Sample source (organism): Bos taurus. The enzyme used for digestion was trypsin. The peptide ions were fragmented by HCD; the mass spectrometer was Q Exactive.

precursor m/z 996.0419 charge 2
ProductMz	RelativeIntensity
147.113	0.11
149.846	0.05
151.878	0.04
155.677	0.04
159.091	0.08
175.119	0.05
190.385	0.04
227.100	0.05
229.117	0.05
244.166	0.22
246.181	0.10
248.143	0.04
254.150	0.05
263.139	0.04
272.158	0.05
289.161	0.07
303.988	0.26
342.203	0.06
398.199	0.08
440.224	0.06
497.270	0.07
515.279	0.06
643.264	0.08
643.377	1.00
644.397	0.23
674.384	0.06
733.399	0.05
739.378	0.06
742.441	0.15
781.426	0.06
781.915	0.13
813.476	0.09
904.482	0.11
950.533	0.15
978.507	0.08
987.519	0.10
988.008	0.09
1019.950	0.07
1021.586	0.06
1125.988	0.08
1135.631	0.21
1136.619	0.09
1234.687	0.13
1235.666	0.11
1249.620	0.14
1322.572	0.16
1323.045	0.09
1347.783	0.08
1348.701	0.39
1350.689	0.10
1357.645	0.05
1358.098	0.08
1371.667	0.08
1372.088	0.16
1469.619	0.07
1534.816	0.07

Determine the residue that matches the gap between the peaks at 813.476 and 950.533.
They sit 137.057 apart, and that matches histidine (H) (residue mass 137.059).

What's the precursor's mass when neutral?
Taking the proton mass 1.00728 off the m/z and then multiplying by 2 gives 1990.069 Da.

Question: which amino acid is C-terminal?
Lysine, i.e. K.

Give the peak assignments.
147.11 = y1; 159.09 = immonium W; 229.12 = int(DL); 244.17 = a3; 246.18 = y2; 254.15 = b3-H2O; 272.16 = b3; 398.20 = int(PGSGV); 440.22 = b4-H2O; 497.27 = int(PGSGVV); 643.38 = y7; 674.38 = y14++; 739.38 = b7-H2O; 742.44 = y8; 813.48 = y9; 950.53 = y10; 987.52 = precursor-NH3++; 1021.59 = y11; 1135.63 = y12; 1234.69 = y13; 1249.62 = b12; 1347.78 = y14; 1348.70 = b13

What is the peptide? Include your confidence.
IASWADLVNAHAVPGSGVVK, probability 99%

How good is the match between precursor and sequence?
The theoretical value, m/z 996.0391, yields a relative error of +2.8 ppm.